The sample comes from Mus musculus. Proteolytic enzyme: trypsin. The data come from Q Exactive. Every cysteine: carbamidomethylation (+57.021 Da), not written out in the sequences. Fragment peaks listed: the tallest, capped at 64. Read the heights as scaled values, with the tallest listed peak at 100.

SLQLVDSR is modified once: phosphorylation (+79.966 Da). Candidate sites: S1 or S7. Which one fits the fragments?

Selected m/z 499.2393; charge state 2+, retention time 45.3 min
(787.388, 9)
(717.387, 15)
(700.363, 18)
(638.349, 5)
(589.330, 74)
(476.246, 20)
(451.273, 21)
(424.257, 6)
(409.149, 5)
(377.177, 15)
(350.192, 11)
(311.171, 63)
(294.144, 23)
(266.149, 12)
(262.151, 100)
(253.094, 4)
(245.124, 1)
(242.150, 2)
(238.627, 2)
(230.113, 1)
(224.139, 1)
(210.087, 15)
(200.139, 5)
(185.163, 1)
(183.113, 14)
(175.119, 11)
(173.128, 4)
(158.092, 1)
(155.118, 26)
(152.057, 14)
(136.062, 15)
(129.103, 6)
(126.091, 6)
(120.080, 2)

Result: site S1, S(+79.97)LQLVDSR. The signal assigned to y2 at 262.151, y4 at 476.246 and y5 at 589.330 is compatible with S1 and not with S7.

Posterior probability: 99%
Ions assigned:
m/z 175.119: y1
m/z 262.151: y2
m/z 377.177: y3
m/z 476.246: y4
m/z 238.627: y4^2+
m/z 589.330: y5
m/z 717.387: y6
m/z 409.149: b3
m/z 158.092: y1-NH3
m/z 245.124: y2-NH3
m/z 230.113: y4-NH3^2+
m/z 700.363: y6-NH3
m/z 350.192: y6-H2O^2+
m/z 183.113: b2-H3PO4
m/z 311.171: b3-H3PO4
m/z 424.257: b4-H3PO4
m/z 638.349: b6-H3PO4
m/z 253.094: a2
m/z 242.150: LQ internal